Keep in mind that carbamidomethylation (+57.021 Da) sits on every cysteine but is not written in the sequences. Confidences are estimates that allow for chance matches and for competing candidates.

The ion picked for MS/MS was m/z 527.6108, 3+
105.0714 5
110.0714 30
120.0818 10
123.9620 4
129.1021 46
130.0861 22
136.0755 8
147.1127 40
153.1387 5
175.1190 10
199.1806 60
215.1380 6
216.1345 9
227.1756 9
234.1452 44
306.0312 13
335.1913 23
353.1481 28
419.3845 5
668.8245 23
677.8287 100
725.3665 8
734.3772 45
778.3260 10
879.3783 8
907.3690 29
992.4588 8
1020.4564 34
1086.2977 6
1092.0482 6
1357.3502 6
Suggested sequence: ILSERFEEELTSK (probable)
Modified residues: none
Calculated monoisotopic mass: 1579.8094 Da
Error: +0.8 ppm
Intensity explained: 67%
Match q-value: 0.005
Labelled peaks: 120.0818 -> F immonium; 129.1021 -> y1-H2O; 130.0861 -> y1-NH3; 147.1127 -> y1; 199.1806 -> a2; 215.1380 -> internal-LT; 216.1345 -> y2-H2O; 227.1756 -> b2; 234.1452 -> y2; 335.1913 -> y3; 668.8245 -> y11-H2O^2; 677.8287 -> y11^2; 725.3665 -> y12-H2O^2; 734.3772 -> y12^2

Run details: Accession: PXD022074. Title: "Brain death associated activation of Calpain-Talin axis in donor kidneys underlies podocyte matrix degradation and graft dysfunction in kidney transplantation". Species: Homo sapiens. The sample: run type: fraction series; material: kidney cortex biopsy, pooled; fraction: gel slice 15. Cleaved with trypsin. The peptides were measured on Q Exactive HF.